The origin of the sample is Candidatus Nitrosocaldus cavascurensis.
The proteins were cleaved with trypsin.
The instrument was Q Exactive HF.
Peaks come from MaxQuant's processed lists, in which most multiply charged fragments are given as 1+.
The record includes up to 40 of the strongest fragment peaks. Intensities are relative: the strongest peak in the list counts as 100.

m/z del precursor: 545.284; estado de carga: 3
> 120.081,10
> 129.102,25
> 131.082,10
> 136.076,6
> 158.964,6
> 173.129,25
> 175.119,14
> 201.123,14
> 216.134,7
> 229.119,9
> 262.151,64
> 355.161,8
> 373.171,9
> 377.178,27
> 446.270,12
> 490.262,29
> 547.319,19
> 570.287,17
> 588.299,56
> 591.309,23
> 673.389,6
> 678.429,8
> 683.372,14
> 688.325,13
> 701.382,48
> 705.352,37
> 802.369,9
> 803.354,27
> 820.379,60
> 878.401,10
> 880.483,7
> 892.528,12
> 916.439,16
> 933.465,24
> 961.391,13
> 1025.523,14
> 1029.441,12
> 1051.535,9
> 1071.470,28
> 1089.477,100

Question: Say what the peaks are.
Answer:
int SI-CO	173.129
y1	175.119
int SI	201.123
b2	216.134
int LD	229.119
y2	262.151
int DGSI	373.171
y3	377.178
y4	490.262
b6-H2O	570.287
b6	588.299
y5	591.309
a7	673.389
b7-H2O	683.372
y6-NH3	688.325
b7	701.382
y6	705.352
y7-H2O	802.369
y7-NH3	803.354
y7	820.379
y8-NH3	916.439
y8	933.465
b10-H2O	1025.523

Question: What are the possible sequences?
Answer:
  SKDGSIILDNTLDSR (high, 99%)

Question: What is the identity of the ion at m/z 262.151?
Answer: The ion at m/z 262.151 is y2, corresponding to the last 2 residues (SR), charge 1+.

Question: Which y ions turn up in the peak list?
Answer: y1, y2, y3, y4, y5, y6, y7 and y8.